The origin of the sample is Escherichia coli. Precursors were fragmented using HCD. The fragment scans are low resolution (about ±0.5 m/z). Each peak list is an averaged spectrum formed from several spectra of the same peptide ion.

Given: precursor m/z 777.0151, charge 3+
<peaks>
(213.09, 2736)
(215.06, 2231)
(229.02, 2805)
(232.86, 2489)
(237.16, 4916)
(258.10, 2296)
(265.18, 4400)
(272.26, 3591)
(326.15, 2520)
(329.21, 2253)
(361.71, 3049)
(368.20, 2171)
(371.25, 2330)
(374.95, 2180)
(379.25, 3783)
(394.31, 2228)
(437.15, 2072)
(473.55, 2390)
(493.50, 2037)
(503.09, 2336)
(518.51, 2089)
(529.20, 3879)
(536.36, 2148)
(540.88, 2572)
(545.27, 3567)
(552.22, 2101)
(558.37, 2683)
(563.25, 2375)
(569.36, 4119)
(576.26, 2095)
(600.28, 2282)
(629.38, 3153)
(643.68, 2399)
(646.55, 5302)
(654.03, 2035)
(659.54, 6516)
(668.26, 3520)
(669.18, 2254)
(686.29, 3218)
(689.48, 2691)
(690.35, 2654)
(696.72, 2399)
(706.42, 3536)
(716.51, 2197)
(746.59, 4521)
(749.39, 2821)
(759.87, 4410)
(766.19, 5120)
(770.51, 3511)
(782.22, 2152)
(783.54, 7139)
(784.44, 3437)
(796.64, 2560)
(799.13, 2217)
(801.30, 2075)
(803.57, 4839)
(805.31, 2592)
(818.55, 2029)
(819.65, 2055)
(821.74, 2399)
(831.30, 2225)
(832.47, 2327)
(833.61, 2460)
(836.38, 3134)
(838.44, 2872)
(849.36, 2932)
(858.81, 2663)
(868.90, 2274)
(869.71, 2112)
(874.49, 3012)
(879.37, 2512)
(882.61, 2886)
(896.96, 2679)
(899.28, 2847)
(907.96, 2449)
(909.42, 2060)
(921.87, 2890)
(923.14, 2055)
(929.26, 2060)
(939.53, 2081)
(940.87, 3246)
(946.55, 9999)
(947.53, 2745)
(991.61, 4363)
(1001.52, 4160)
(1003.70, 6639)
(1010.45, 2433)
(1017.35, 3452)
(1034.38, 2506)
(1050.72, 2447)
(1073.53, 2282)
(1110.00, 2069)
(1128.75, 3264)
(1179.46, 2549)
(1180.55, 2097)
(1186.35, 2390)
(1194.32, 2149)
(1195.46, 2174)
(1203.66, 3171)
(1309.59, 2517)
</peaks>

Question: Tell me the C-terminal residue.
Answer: Histidine, i.e. H.

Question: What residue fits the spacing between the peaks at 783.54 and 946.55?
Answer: The spacing comes out at 163.01. That corresponds to tyrosine (Y), residue mass 163.06.

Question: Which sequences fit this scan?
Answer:
- TYNIAWWGNNYYDVNELGH (99%)

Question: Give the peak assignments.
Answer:
y2: 213.09
a2: 237.16
b2: 265.18
b3: 379.25
y5: 569.36
b6: 749.39
y7: 783.54
y7 13C: 784.44
y8: 946.55
y8 13C: 947.53

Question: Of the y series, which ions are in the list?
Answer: y2, y5, y7 and y8.